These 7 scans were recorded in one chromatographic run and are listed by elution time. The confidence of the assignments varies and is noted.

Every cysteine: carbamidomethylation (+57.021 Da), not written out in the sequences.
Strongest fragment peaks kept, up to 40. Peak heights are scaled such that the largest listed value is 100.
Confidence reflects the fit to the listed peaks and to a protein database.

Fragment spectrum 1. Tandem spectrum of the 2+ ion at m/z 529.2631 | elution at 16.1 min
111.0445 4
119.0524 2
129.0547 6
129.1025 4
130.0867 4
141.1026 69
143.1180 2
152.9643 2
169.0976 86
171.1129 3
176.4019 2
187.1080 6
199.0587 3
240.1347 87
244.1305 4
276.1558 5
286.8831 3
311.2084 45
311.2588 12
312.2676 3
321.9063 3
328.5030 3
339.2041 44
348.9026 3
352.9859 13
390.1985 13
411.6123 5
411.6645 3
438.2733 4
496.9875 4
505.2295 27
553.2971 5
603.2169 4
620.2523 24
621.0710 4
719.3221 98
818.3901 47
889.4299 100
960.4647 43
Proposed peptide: PAAVVDDNEK - 99%
Theoretical neutral mass: 1056.5088 Da | Matched intensity: 89% | Bond coverage: 8 of 9 | Measured neutral mass: 1056.512 Da | Order taken from the database: E9-K10
Ion assignments: 129.10 -> y1-H2O, 130.09 -> y1-NH3, 141.10 -> a2, 143.12 -> internal AV-CO, 169.10 -> b2, 171.11 -> internal AV, 240.13 -> b3, 276.16 -> y2, 311.21 -> a4, 339.20 -> b4, 390.20 -> y3, 438.27 -> b5, 505.23 -> y4, 553.30 -> b6, 620.25 -> y5, 719.32 -> y6, 818.39 -> y7, 889.43 -> y8, 960.46 -> y9

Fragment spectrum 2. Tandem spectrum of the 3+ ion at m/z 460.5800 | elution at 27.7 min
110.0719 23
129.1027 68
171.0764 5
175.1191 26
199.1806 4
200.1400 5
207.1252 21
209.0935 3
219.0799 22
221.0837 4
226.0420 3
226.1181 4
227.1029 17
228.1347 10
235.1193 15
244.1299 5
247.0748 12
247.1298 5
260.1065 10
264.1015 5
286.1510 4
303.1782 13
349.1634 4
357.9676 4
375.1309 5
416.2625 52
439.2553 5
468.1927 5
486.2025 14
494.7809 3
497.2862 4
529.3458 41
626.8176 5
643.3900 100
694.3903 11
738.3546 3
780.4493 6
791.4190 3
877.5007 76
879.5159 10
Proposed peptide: KDMQPHNILQR - 99%
Theoretical neutral mass: 1378.7140 Da | Matched intensity: 77% | Bond coverage: 8 of 10 | Measured neutral mass: 1378.718 Da | Order taken from the database: K1-D2, M3-Q4
Ion assignments: 110.07 -> imm H, 175.12 -> y1, 200.14 -> internal NI-CO, 207.13 -> internal PH-CO, 219.08 -> internal DM-CO, 226.12 -> b2-H2O, 227.10 -> b2-NH3, 228.13 -> internal NI, 235.12 -> internal PH, 244.13 -> b2, 247.07 -> internal DM, 260.11 -> internal MQ, 286.15 -> y2-NH3, 303.18 -> y2, 349.16 -> internal PHN, 375.13 -> internal DMQ, 416.26 -> y3, 439.26 -> y7^2+, 486.20 -> b4-NH3, 529.35 -> y4, 643.39 -> y5, 780.45 -> y6, 877.50 -> y7

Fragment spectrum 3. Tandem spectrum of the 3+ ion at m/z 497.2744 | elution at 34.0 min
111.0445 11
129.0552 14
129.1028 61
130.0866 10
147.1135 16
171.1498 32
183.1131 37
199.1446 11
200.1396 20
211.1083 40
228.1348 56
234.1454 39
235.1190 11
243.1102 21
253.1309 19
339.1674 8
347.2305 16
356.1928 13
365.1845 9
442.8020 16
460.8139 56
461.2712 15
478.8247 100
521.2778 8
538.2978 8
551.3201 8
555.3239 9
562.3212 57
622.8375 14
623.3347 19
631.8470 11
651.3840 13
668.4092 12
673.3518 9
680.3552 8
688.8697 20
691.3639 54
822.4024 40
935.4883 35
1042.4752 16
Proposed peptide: LQ[Deamidated]RRLMETNLSK - 65% or LQRR[Deamidated]LMETNLSK - 15% or none of these - 20%
The peaks do not settle the modification site.
Measured neutral mass: 1488.801 Da
Ion assignments (top candidate): 129.10 -> y1-H2O, 130.09 -> y1-NH3, 147.11 -> y1, 234.15 -> y2, 347.23 -> y3, 461.27 -> y4, 562.32 -> y5, 673.35 -> y6-H2O, 680.36 -> y11-NH3^2+, 688.87 -> y11^2+, 691.36 -> y6, 822.40 -> y7, 935.49 -> y8

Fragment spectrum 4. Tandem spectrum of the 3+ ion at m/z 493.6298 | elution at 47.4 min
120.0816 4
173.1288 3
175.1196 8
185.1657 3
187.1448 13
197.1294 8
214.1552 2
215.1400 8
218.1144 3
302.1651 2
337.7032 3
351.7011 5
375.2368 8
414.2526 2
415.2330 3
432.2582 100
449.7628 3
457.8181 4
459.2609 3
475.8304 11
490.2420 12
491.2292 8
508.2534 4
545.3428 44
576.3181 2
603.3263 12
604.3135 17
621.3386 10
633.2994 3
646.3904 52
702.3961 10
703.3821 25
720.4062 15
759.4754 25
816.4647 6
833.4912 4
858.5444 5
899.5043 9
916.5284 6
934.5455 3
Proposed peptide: QIEHLVITLGSLR - 99%
Theoretical neutral mass: 1477.8617 Da | Matched intensity: 89% | Bond coverage: 8 of 12 | Measured neutral mass: 1477.868 Da | Order taken from the database: Q1-H4, S11-L12
Ion assignments: 175.12 -> y1, 187.14 -> internal IT-CO, 197.13 -> internal IT-H2O, 214.16 -> a2, 215.14 -> internal IT, 302.17 -> b5-H2O^2+, 351.70 -> b6-H2O^2+, 375.24 -> y3, 415.23 -> y4-NH3, 432.26 -> y4, 459.26 -> b8-NH3^2+, 490.24 -> b4-H2O, 491.23 -> b4-NH3, 508.25 -> b4, 545.34 -> y5, 603.33 -> b5-H2O, 604.31 -> b5-NH3, 621.34 -> b5, 646.39 -> y6, 702.40 -> b6-H2O, 703.38 -> b6-NH3, 720.41 -> b6, 759.48 -> y7, 816.46 -> b7-NH3, 833.49 -> b7, 858.54 -> y8, 916.53 -> b8-H2O, 934.55 -> b8

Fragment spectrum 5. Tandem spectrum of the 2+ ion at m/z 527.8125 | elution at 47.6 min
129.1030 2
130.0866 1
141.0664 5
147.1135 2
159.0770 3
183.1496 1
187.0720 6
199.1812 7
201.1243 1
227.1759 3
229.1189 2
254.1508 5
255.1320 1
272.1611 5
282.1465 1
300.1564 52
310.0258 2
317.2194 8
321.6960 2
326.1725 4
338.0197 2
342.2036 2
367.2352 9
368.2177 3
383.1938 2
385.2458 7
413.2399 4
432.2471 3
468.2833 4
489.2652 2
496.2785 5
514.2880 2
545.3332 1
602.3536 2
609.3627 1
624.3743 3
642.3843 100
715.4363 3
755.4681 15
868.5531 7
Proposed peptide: ADLLPLDGLK - 99%
Theoretical neutral mass: 1053.6070 Da | Matched intensity: 86% | Bond coverage: 7 of 9 | Measured neutral mass: 1053.610 Da | Order taken from the database: A1-D2, G8-L9
Ion assignments: 129.10 -> y1-H2O, 130.09 -> y1-NH3, 147.11 -> y1, 159.08 -> a2, 187.07 -> b2, 199.18 -> internal LL-CO, 201.12 -> internal DL-CO, 227.18 -> internal LL, 229.12 -> internal DL, 272.16 -> a3, 282.15 -> b3-H2O, 300.16 -> b3, 317.22 -> y3, 321.70 -> y6^2+, 326.17 -> internal PLD, 342.20 -> internal DLL, 383.19 -> internal PLDG, 385.25 -> a4, 413.24 -> b4, 432.25 -> y4, 496.28 -> internal PLDGL, 545.33 -> y5, 624.37 -> y6-H2O, 642.38 -> y6, 755.47 -> y7, 868.55 -> y8

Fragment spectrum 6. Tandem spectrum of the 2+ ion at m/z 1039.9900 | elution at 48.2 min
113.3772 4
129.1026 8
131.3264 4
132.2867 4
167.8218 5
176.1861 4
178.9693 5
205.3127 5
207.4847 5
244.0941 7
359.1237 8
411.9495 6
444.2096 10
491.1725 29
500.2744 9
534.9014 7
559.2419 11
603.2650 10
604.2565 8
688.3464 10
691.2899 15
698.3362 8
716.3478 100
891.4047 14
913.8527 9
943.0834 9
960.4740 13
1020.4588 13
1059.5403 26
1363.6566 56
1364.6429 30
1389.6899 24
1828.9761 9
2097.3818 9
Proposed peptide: TDKEEIPFVETVSLNEDN - 90%
Theoretical neutral mass: 2077.9692 Da | Matched intensity: 66% | Bond coverage: 8 of 17 | Measured neutral mass: 2077.965 Da | Order taken from the database: T1-E5, P7-F8, T11-V12, N15-N18
Ion assignments: 244.09 -> internal NE, 359.12 -> y3-H2O, 444.21 -> internal SLNE, 491.17 -> y4, 500.27 -> internal KEEI, 603.27 -> b5, 604.26 -> y5, 691.29 -> y6, 698.34 -> b6-H2O, 716.35 -> b6, 891.40 -> y8, 960.47 -> b8, 1020.46 -> y9, 1059.54 -> b9, 1363.66 -> y12

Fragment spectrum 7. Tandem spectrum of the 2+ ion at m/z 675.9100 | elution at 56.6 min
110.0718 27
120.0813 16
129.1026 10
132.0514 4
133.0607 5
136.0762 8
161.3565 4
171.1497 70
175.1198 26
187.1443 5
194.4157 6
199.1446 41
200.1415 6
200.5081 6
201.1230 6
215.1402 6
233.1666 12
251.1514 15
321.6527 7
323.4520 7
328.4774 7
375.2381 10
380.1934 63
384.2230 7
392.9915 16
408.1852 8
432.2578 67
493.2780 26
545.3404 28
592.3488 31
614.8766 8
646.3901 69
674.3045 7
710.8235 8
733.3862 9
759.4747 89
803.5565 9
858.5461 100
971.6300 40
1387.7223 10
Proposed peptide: IEHLVITLGSLR - 99%
Theoretical neutral mass: 1349.8031 Da | Matched intensity: 67% | Bond coverage: 8 of 11 | Measured neutral mass: 1349.805 Da | Order taken from the database: I1-H3, S10-L11
Ion assignments: 110.07 -> imm H, 175.12 -> y1, 201.12 -> internal SL, 215.14 -> a2, 251.15 -> internal HL, 375.24 -> y3, 380.19 -> b3, 432.26 -> y4, 493.28 -> b4, 545.34 -> y5, 592.35 -> b5, 646.39 -> y6, 759.47 -> y7, 858.55 -> y8, 971.63 -> y9

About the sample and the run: Sample: Homo sapiens. Fragmentation: HCD.